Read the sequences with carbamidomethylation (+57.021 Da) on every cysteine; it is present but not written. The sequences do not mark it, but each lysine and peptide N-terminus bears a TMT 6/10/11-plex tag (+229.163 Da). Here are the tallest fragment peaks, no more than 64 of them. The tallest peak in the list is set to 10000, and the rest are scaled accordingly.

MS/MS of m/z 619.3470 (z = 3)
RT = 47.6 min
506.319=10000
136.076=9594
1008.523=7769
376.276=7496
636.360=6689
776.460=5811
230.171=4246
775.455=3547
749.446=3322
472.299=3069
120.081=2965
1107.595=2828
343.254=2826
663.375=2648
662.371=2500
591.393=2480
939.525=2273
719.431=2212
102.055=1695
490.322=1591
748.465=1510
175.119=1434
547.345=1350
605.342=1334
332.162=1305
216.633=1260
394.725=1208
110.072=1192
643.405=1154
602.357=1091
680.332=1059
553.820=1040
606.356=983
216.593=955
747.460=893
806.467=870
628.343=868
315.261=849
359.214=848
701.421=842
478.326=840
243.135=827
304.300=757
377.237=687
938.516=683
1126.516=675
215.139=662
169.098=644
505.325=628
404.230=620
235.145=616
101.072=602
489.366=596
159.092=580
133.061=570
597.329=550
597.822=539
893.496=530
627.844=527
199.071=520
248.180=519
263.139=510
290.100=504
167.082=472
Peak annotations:
376.276  y1 +K
636.360  y3 +EM
749.446  y4 +I
343.254  b1 +L
547.345  b3 +GF
719.431  b5 +AT
806.467  b6 +S
893.496  b7 +S
1008.523  b8 +D
1107.595  b9 +V
701.421  b5-H2O
315.261  a1
290.100  int. SSD
102.055  imm(E)
120.081  imm(F)
230.171  intact tag
Ranked matches: {"LGFATSSDVIEMK": 0.98}
Mods: only the fixed ones; Formula: C77[13C]8H140N16[15N]2O25S; Calculated mass: 1855.0167 Da; Error: +1.3 ppm; Bond coverage: 9 of 12; Order not fixed by the main ion series: G2-F3, A4-T5, E11-M12

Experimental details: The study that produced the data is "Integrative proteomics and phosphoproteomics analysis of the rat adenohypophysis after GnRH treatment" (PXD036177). The sample is from Rattus norvegicus. Experimental condition: material: adenohypophysis; multiplexed conditions: negative control and GnRH (gonadorelin) treated. The proteins had been digested by trypsin. Spectra from Q Exactive HF, fragmentation method HCD.